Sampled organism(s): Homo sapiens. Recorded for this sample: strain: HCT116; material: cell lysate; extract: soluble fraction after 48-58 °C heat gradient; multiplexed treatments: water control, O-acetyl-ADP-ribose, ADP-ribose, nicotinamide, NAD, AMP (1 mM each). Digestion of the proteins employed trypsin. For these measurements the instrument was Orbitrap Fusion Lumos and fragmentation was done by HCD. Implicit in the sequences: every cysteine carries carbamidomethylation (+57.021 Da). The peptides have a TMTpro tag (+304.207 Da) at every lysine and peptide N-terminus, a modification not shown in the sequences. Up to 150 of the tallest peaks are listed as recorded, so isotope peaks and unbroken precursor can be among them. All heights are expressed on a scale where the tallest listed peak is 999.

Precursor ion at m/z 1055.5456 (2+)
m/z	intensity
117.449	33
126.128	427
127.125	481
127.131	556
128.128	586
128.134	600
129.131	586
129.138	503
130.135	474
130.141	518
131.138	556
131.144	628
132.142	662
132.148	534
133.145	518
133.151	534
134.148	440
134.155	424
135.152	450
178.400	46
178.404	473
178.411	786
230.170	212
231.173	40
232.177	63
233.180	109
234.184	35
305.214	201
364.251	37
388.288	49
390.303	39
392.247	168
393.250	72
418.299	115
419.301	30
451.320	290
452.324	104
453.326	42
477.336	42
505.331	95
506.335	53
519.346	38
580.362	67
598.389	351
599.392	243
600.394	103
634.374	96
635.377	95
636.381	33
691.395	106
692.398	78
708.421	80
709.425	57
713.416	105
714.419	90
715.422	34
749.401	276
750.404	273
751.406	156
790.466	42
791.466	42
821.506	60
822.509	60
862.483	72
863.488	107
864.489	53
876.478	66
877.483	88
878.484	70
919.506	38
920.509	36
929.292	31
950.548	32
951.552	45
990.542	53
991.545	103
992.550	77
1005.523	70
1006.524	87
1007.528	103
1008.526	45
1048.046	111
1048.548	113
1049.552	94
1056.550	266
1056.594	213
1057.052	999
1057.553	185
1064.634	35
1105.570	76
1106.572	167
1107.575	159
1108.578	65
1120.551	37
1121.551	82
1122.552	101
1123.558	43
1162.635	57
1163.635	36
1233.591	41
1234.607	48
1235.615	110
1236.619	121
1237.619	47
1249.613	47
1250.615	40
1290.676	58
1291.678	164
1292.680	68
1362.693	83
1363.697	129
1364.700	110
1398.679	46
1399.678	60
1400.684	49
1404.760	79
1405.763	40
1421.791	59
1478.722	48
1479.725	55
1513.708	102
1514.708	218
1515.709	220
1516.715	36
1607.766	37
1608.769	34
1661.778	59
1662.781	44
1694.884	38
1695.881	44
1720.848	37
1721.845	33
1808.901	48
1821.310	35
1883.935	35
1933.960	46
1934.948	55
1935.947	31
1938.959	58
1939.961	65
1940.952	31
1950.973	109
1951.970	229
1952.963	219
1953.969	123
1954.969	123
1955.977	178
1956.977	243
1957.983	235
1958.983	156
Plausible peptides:
  SLEDLQDEYDFK | confident, 99%
Formula: C82[13C]14H146N16[15N]4O32; Calculated monoisotopic mass: 2109.0763 Da; Intensity explained: 53%; Bond coverage: 11 of 11; Protein: Signal transducer and activator of transcription 1-alpha/beta (STAT1, P42224); Protein positions: 162-173; Species: Homo sapiens; Precursor neutral mass: 2109.077 Da; Order taken from the database: none
Assignments: 126.128 -> reporter ion | 127.125 -> reporter ion | 127.131 -> reporter ion | 128.128 -> reporter ion | 128.134 -> reporter ion | 129.131 -> reporter ion | 129.138 -> reporter ion | 130.135 -> reporter ion | 130.141 -> reporter ion | 131.138 -> reporter ion | 131.144 -> reporter ion | 132.142 -> reporter ion | 132.148 -> reporter ion | 133.145 -> reporter ion | 133.151 -> reporter ion | 134.148 -> reporter ion | 134.155 -> reporter ion | 135.152 -> reporter ion | 305.214 -> cleaved tag | 364.251 -> a1 | 392.247 -> b1 | 393.250 -> b1 13C | 451.320 -> y1 | 452.324 -> y1 13C | 453.326 -> y1 13C2 | 477.336 -> a2 | 505.331 -> b2 | 506.335 -> b2 13C | 598.389 -> y2 | 599.392 -> y2 13C | 600.394 -> y2 13C2 | 634.374 -> b3 | 713.416 -> y3 | 714.419 -> y3 13C | 715.422 -> y3 13C2 | 749.401 -> b4 | 862.483 -> b5 | 876.478 -> y4 | 990.542 -> b6 | 1005.523 -> y5 | 1006.524 -> y5 13C | 1007.528 -> y5 13C2 | 1008.526 -> y5 13C3 | 1105.570 -> b7 | 1120.551 -> y6 | 1234.607 -> b8